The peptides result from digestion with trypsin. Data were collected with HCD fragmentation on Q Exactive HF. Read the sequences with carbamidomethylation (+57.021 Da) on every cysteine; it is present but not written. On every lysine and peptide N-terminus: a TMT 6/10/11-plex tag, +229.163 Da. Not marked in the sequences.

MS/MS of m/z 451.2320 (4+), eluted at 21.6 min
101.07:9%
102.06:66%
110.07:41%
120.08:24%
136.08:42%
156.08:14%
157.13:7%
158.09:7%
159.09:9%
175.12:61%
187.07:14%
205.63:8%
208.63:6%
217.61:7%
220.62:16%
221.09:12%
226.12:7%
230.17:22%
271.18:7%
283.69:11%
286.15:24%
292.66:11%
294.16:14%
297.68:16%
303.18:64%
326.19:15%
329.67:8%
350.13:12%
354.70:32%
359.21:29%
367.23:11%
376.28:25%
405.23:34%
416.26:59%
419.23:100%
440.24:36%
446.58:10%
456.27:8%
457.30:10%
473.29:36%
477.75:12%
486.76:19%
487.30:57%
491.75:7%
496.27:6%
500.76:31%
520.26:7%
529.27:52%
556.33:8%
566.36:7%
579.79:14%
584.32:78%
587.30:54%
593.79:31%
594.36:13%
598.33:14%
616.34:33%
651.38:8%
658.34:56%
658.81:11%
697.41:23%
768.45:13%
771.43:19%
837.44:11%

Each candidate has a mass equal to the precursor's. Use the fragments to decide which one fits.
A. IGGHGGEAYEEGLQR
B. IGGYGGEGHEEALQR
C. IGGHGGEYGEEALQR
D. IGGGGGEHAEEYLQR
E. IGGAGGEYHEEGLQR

C; IGGHGGEYGEEALQR.

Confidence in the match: secure
Ions assigned: immonium Q at 101.07, immonium E at 102.06, immonium H at 110.07, immonium Y at 136.08, y(1)-17 at 158.09, y(1) at 175.12, int(GE) at 187.07, y(3)(2+) at 208.63, int(YG) at 221.09, tag ion at 230.17, y(2)-17 at 286.15, b(4)(2+) at 297.68, y(2) at 303.18, b(5)(2+) at 326.19, int(GEY) at 350.13, b(6)(2+) at 354.70, y(3) at 416.26, b(7)(2+) at 419.23, b(3) at 457.30, y(4) at 487.30, b(8)-18(2+) at 491.75, b(8)(2+) at 500.76, b(9)-18(2+) at 520.26, b(9)(2+) at 529.27, a(4) at 566.36, b(10)(2+) at 593.79, b(4) at 594.36, y(5)-18 at 598.33, y(5) at 616.34, b(5) at 651.38, b(7) at 837.44